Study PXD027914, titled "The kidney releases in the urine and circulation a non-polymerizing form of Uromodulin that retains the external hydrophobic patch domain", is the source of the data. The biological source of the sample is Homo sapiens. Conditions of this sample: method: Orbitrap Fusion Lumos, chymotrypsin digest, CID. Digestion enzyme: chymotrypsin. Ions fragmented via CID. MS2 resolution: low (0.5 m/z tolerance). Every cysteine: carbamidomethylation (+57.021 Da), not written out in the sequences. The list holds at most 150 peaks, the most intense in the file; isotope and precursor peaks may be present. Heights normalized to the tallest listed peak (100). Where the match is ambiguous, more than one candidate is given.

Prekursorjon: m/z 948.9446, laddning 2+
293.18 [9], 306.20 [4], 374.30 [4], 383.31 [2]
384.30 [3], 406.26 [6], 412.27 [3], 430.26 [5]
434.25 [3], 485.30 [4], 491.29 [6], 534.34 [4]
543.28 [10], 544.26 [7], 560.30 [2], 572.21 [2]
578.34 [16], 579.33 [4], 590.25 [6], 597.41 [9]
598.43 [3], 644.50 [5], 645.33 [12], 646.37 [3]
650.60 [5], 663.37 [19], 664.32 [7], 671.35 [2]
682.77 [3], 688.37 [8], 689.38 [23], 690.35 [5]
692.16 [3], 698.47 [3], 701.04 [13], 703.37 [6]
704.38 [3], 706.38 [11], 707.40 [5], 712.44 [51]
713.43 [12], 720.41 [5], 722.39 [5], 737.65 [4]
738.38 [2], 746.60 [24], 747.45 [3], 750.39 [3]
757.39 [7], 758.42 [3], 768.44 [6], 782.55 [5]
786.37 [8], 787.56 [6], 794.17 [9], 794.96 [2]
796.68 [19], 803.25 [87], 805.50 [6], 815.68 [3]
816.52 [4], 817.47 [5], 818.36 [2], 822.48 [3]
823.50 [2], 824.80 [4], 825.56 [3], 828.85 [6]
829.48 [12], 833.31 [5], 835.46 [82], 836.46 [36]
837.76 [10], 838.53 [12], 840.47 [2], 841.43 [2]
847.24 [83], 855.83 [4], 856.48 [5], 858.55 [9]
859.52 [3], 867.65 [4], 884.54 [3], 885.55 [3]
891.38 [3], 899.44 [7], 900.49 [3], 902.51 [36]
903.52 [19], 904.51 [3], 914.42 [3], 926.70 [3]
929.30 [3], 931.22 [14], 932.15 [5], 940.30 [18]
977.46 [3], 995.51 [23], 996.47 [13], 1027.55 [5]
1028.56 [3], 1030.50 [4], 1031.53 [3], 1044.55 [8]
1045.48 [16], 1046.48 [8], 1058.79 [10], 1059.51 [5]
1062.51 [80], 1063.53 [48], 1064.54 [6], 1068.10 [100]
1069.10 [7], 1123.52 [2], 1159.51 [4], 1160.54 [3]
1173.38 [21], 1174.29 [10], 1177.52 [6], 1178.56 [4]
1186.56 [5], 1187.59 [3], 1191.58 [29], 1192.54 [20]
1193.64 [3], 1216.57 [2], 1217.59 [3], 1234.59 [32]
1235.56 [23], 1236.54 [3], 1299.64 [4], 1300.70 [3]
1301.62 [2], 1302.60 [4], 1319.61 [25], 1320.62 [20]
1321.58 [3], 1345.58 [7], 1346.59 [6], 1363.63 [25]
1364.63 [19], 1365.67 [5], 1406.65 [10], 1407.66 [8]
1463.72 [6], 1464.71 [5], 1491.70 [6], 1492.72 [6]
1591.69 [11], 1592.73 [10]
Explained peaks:
* 306.20 = y2 +TW
* 434.25 = y3 +K
* 491.29 = y4 +G
* 578.34 = y5 +S
* 706.38 = y6 +Q
* 805.50 = y7 +V
* 902.51 = y8 +P
* 1062.51 = y9 +C
* 1177.52 = y10 +D
* 1234.59 = y11 +G
* 1363.63 = y12 +E
* 1491.70 = y13 +K
* 746.60 = y13++
* 803.25 = y14++ +I
* 293.18 = b2 +YE
* 406.26 = b3 +I
* 534.34 = b4 +K
* 663.37 = b5 +E
* 720.41 = b6 +G
* 835.46 = b7 +D
* 995.51 = b8 +C
* 1191.58 = b10 +PV
* 1319.61 = b11 +Q
* 1406.65 = b12 +S
* 1463.72 = b13 +G
* 1591.69 = b14 +K
* 847.24 = b15++ +T
* 560.30 = y5-H2O
* 688.37 = y6-H2O
* 689.38 = y6-NH3
* 884.54 = y8-H2O
* 1044.55 = y9-H2O
* 1045.48 = y9-NH3
* 1159.51 = y10-H2O
* 1216.57 = y11-H2O
* 1217.59 = y11-NH3
* 1345.58 = y12-H2O
* 858.55 = y15-H2O++
* 645.33 = b5-H2O
* 703.37 = b6-NH3
* 817.47 = b7-H2O
* 977.46 = b8-H2O
* 1302.60 = b11-NH3
* 940.30 = prec-H2O++
* 579.33 = y5 13C
* 664.32 = b5 13C
* 690.35 = y6-NH3 13C
* 704.38 = b6-NH3 13C
* 707.40 = y6 13C
* 836.46 = b7 13C
* 903.52 = y8 13C
* 996.47 = b8 13C
* 1046.48 = y9-NH3 13C
* 1063.53 = y9 13C
* 1178.56 = y10 13C
* 1192.54 = b10 13C
* 1235.56 = y11 13C
* 1320.62 = b11 13C
* 1364.63 = y12 13C
* 1407.66 = b12 13C
* 1464.71 = b13 13C
* 1492.72 = y13 13C
* 1592.73 = b14 13C
Peptide call: YEIKEGDCPVQSGKTW
Est. probability: 99%
Other candidates: none found
Modified residues: only the fixed ones
Chemical formula: C83H125N21O28S
Mass error: +1.2 ppm
Organism: Homo sapiens
Cleavage: one end was not made by the enzyme